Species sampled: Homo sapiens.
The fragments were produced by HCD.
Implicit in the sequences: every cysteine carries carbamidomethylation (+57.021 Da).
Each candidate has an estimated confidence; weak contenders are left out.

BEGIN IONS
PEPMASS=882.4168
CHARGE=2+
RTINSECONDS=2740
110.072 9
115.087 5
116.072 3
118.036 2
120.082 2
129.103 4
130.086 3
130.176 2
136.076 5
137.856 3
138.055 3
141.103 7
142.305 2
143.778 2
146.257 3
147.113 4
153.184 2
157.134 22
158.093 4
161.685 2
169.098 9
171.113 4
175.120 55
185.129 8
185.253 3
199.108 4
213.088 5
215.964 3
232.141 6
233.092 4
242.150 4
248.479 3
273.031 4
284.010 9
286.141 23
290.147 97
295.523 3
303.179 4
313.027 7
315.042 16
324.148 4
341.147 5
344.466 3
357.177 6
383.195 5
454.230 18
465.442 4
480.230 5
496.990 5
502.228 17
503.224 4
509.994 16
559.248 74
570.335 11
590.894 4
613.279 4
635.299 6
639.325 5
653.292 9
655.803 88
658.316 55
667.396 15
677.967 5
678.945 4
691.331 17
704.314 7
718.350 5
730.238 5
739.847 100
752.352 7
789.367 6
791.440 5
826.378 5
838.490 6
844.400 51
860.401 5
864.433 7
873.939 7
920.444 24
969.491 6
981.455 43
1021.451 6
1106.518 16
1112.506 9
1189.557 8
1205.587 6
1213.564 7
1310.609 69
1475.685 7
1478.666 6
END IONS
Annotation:
* 175.120 = y1 +R
* 290.147 = y2 +D
* 502.228 = y4 +PD
* 559.248 = y5 +G
* 658.316 = y6 +V
* 844.400 = y7 +W
* 981.455 = y8 +H
* 1112.506 = y9 +M
* 1213.564 = y10 +T
* 1310.609 = y11 +P
* 655.803 = y11^2
* 691.331 = y12^2 +A
* 1478.666 = y13 +P
* 739.847 = y13^2
* 171.113 = b2 +LG
* 286.141 = b3 +D
* 383.195 = b4 +P
* 454.230 = b5 +A
* 920.444 = b9
* 1106.518 = b10 +W
* 1205.587 = b11 +V
* 158.093 = y1-NH3
* 826.378 = y7-H2O
* 141.103 = internal PA-CO
* 169.098 = internal PA
* 199.108 = internal PT
* 213.088 = internal DP
* 324.148 = internal HW
* 341.147 = internal GDPA
* 635.299 = internal PAPTMH
* 653.292 = internal PTMHW
* 110.072 = imm. H
Proposed peptide: LGDPAPTMHWVGPDDR - 0.99
Molecular formula: C77H114N22O24S
Precursor mass error: +5.3 ppm
From protein: Leucine-rich repeat and fibronectin type-III domain-containing protein 4 (LRFN4, Q6PJG9)
Protein's organism: Homo sapiens
Observed mass: 1762.819 Da
Stretches of unproven order: L1-G2, P13-D14